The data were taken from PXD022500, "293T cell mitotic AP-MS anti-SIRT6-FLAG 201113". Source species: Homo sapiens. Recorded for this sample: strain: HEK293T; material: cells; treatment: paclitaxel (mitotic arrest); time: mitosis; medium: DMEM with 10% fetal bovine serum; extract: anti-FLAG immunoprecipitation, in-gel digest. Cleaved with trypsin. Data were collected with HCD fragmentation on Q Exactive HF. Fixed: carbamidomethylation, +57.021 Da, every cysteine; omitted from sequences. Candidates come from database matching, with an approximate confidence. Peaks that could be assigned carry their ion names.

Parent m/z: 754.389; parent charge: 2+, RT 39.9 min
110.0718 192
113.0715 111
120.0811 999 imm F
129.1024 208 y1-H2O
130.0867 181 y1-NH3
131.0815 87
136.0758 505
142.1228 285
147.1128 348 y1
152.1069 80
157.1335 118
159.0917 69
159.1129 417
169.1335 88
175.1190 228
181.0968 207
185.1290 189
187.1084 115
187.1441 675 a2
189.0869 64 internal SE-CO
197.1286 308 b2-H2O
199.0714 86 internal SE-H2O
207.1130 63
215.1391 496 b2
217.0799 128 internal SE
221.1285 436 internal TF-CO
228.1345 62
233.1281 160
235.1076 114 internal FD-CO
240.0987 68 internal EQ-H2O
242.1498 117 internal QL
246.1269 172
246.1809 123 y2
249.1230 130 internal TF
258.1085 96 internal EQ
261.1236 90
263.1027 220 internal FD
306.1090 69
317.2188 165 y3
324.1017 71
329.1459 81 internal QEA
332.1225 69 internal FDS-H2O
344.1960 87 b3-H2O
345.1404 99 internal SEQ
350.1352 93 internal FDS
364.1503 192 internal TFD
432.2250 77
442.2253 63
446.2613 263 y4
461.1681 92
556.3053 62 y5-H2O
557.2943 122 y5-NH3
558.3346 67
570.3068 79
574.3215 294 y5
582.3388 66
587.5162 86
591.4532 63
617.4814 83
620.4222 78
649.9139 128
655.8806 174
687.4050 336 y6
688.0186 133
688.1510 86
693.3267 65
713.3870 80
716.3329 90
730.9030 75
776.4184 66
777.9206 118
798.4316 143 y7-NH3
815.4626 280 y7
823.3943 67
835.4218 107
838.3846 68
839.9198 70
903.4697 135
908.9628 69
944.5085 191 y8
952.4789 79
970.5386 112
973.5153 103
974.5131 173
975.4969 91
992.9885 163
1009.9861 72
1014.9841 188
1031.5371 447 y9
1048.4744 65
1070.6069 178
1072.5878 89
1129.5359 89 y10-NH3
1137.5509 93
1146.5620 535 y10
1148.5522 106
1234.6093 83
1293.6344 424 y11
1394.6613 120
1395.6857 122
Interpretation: ITFDSEQLQEAVK (confidence 99%)
Cleavages seen: 11 of 12
Protein: DBF4-type zinc finger-containing protein 2 (ZDBF2, Q9HCK1)
Location: 1080-1092
Measured neutral mass: 1506.763 Da
Order taken from the database: I1-T2